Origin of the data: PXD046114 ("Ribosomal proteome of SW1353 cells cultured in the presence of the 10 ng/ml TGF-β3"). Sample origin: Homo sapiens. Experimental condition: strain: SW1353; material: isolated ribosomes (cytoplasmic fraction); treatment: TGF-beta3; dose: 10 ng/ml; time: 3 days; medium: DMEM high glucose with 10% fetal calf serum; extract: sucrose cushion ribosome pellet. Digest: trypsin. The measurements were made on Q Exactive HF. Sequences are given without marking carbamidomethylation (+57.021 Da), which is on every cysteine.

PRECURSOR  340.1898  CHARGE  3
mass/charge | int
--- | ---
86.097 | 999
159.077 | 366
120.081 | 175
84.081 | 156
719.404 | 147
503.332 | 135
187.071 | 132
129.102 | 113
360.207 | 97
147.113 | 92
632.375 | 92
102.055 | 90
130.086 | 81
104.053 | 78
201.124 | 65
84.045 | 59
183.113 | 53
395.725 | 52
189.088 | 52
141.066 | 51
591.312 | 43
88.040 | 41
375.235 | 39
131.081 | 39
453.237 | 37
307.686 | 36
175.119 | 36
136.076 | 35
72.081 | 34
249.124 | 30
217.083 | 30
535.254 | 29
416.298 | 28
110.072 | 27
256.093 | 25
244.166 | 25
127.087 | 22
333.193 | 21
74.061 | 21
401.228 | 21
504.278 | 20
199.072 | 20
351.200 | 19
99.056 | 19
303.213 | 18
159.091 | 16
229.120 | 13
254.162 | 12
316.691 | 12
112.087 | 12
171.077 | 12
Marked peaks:
74.061	y1++
84.045	imm. E-H2O
84.081	imm. K-NH3
86.097	imm. L/I
88.040	imm. D
102.055	imm. E
112.087	imm. R-NH3
129.102	y1-H2O+
130.086	y1-NH3+
131.081	internal AS-CO
141.066	internal AS-H2O
147.113	y1+
159.077	internal AS
187.071	internal DA
189.088	internal SE-CO
199.072	internal SE-H2O
201.124	a2+
217.083	internal SE
229.120	b2+
303.213	y2+
307.686	y5-H2O++
316.691	y5++
351.200	y6-H2O++
360.207	y6++
395.725	y7++
416.298	y3+
453.237	y8++
503.332	y4+
632.375	y5+
719.404	y6+
Best match: LDASESLRK
Certainty: 99%
Not ruled out: none
Mods: none | Calculated monoisotopic mass: 1017.5455 Da | Precursor mass error: +2.1 ppm | Share of listed intensity explained: 80% | Backbone bonds with an ion: 8 of 8 | Taxon: Homo sapiens | Stretches of unproven order: none